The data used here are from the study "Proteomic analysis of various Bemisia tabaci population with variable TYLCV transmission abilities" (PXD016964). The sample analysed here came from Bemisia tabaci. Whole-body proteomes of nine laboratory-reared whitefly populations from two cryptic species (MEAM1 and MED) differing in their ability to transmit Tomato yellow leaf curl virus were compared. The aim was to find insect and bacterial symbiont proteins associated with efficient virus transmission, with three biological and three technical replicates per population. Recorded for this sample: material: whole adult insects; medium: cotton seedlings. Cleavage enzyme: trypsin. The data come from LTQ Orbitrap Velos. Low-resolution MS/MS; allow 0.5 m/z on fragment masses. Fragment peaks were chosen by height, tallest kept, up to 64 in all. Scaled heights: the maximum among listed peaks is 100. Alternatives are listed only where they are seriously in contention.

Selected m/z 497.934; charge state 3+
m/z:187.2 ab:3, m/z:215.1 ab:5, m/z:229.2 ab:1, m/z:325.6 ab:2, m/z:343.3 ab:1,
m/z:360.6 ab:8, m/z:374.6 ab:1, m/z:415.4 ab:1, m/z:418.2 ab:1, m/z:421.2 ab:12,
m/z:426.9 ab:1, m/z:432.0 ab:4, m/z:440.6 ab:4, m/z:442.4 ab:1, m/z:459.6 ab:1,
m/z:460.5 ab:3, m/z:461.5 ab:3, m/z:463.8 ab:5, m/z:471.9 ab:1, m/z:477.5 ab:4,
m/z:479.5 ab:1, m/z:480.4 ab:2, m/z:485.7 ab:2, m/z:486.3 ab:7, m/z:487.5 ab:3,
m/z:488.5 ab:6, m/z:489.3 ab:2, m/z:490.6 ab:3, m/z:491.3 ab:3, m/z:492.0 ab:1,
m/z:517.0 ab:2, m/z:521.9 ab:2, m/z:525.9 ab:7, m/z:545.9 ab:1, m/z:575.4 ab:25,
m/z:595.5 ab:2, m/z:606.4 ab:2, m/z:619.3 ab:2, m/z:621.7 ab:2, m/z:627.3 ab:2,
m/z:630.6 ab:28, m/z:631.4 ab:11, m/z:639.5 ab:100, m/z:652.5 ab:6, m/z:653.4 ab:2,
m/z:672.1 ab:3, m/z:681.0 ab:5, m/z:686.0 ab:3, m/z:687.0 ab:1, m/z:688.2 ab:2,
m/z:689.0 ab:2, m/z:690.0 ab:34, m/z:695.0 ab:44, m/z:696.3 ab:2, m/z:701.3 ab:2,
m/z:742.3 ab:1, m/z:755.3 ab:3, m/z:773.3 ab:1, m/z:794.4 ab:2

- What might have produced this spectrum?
  #1 LTQVESDLETTKK [99%]

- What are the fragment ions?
  477.5 y4; 461.5 y8^2+; 525.9 y9^2+; 575.4 y10^2+; 639.5 y11^2+; 690.0 y12^2+; 215.1 b2; 630.6 y11-18^2+; 187.2 a2

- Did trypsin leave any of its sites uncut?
  1 (after K12).

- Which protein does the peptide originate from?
  Tropomyosin (BEMITA_LOCUS3839, A0A9P0F0H2), residues 50 to 62 (shared; other genes: 1).

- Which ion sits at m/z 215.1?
  m/z 215.1 is identified as b2, representing the first 2 residues (LT), charge 1+.